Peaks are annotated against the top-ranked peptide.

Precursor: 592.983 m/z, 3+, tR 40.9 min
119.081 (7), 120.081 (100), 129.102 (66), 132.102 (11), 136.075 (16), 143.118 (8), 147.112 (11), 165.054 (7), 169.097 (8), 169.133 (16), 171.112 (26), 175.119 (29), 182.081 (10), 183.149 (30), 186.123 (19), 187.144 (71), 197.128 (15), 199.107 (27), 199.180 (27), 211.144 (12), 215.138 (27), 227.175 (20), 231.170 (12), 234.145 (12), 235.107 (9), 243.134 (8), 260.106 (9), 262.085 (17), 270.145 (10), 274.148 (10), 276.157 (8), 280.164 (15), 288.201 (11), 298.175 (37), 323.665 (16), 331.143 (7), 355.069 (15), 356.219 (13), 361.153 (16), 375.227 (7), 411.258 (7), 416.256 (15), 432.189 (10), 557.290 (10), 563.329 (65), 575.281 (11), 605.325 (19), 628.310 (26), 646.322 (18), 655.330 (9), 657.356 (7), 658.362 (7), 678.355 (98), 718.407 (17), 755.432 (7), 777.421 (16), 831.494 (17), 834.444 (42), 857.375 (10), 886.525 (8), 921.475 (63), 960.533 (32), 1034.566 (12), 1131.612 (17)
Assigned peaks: 120.081 is imm. F; 143.118 is int VA-CO; 169.097 is int AP; 171.112 is int VA; 175.119 is y1; 183.149 is int PL-CO; 187.144 is a2; 197.128 is b2-H2O; 211.144 is int PL; 215.138 is b2; 260.106 is int C(cam)V; 262.085 is int TC(cam); 288.201 is y2; 298.175 is b3-H2O; 331.143 is int C(cam)VA; 361.153 is int TC(cam)V; 416.256 is y3; 432.189 is int TC(cam)VA; 563.329 is y4; 575.281 is b5; 628.310 is b6-H2O; 646.322 is b6; 678.355 is y5; 777.421 is y6; 834.444 is y7; 921.475 is y8; 1034.566 is y9; 1131.612 is y10
Peptide candidates:
- TLTC(cam)VAPLSGVDFQLR	0.99
PTMs: carbamidomethylation on C4
Formula: C78H129N21O24S
Calculated mass: 1775.9240 Da
Source protein: Alpha-1B-glycoprotein (A1BG, P04217)
Protein's organism: Homo sapiens
Measured neutral mass: 1775.927 Da

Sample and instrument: In terms of species, the sample is from Homo sapiens. Conditions of this sample: material: urine; clinical group: healthy; extract: protein fraction (ultrafiltration retentate, digested); fraction: fraction 3-5; method: LC-MS/MS, Q Exactive. The fragments were produced by HCD.